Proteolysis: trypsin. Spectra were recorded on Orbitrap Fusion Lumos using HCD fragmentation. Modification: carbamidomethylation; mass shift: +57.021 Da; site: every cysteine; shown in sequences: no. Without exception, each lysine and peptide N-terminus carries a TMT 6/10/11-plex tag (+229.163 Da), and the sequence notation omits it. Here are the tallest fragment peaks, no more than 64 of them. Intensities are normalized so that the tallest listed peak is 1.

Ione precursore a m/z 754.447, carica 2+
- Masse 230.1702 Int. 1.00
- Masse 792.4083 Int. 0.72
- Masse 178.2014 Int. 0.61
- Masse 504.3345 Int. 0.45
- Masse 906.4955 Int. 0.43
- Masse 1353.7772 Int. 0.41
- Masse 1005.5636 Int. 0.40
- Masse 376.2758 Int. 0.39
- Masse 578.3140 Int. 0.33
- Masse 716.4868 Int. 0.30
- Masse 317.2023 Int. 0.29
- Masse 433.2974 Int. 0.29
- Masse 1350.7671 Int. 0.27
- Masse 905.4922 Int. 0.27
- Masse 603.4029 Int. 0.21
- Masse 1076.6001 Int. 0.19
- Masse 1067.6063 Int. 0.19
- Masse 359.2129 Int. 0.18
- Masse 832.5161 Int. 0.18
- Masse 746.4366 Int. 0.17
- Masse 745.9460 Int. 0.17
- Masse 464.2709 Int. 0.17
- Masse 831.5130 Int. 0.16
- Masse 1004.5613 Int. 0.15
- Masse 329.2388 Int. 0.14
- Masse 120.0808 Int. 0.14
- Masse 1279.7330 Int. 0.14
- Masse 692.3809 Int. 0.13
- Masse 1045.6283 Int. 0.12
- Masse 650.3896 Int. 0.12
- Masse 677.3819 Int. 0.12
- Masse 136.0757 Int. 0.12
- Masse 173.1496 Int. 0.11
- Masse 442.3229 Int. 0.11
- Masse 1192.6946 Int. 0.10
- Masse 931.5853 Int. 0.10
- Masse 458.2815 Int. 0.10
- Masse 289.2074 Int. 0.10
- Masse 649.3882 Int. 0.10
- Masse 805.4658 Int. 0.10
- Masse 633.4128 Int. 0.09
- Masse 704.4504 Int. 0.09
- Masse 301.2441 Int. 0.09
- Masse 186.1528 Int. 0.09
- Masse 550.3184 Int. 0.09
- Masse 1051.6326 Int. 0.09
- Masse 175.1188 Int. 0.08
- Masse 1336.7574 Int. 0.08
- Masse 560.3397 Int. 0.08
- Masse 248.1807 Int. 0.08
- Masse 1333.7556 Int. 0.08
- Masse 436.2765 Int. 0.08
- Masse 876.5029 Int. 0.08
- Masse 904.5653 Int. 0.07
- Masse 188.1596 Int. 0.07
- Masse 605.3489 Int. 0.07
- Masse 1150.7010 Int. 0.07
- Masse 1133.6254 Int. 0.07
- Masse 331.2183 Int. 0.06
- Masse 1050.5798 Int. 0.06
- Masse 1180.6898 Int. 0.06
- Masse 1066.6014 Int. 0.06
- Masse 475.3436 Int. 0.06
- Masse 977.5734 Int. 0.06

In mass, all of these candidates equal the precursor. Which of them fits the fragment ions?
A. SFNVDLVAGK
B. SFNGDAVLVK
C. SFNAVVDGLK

A, peptide SFNVDLVAGK. The b and y ions that match come to 13 for A, 5 for B and 4 for C.

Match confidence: 99%
Ions assigned:
  120.08 immonium F
  230.17 cleaved tag
  289.21 a(1)
  317.20 b(1)
  376.28 y(1)
  433.30 y(2)
  436.28 a(2)
  464.27 b(2)
  504.33 y(3)
  550.32 a(3)
  578.31 b(3)
  603.40 y(4)
  649.39 a(4)
  677.38 b(4)
  716.49 y(5)
  792.41 b(5)
  831.51 y(6)
  905.49 b(6)
  1004.56 b(7)